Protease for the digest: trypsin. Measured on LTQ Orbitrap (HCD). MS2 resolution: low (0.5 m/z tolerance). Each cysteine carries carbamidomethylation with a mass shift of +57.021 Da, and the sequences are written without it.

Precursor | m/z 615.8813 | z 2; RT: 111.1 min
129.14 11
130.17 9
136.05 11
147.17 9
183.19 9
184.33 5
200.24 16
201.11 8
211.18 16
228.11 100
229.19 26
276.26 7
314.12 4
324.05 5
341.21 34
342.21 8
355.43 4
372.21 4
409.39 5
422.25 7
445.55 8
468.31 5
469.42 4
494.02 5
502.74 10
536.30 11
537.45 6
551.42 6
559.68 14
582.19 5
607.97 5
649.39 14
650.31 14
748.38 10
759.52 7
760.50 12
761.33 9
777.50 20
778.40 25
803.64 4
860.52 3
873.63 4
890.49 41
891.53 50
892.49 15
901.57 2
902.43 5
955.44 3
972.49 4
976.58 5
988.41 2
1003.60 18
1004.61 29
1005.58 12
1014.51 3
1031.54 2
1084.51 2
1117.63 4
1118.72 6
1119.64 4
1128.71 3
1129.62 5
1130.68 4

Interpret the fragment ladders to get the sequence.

The neutral mass calculated from the precursor m/z 615.8813 and charge 2+ is 1229.748 Da.

y-ion ladder, read starting at the C-terminus, from H2O plus a proton (19.018):
y1 147.17: +128.15 = K/Q
y3 422.25: +275.08 = possibly C(+57.02) + D, or F + K/Q, or K/Q + M(+15.99) (order not shown)
y4 536.30: +114.05 = N
y5 649.39: +113.09 = L/I
y6 777.50: +128.11 = K/Q
y7 890.49: +112.99 = L/I
y8 1003.60: +113.11 = L/I
y9 1117.63: +114.03 = N
Beyond the last y ion, up to the whole peptide (MH+): 113.13 = L/I

The b ions, taken from the N-terminus, build up from a proton (1.007):
b2 228.11: +227.10 = possibly A + R, or K/Q + V, or L/I + N (order not shown)
b3 341.21: +113.10 = L/I
b? 1084.51: +743.30 = an unassigned stretch
Beyond the last b ion, up to the whole peptide (MH+, less water): 128.23 = K/Q

Together the steps give LNLL(K/Q)LN(275.08 Da)(K/Q), with each open stretch written as its mass. Each L may be isoleucine.

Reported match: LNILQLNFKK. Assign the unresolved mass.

Gap 275.08 -> FK (275.163)
The whole peptide comes to 1229.750 Da, against 1229.748 measured.

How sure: 0.99
Peak annotations:
- 129.14: y1-H2O+
- 147.17: y1+
- 200.24: a2+
- 211.18: b2-NH3+
- 228.11: b2+
- 324.05: b3-NH3+
- 341.21: b3+
- 422.25: y3+
- 536.30: y4+
- 649.39: y5+
- 759.52: y6-H2O+
- 760.50: y6-NH3+
- 777.50: y6+
- 890.49: y7+
- 1003.60: y8+
- 1084.51: b9+
- 1117.63: y9+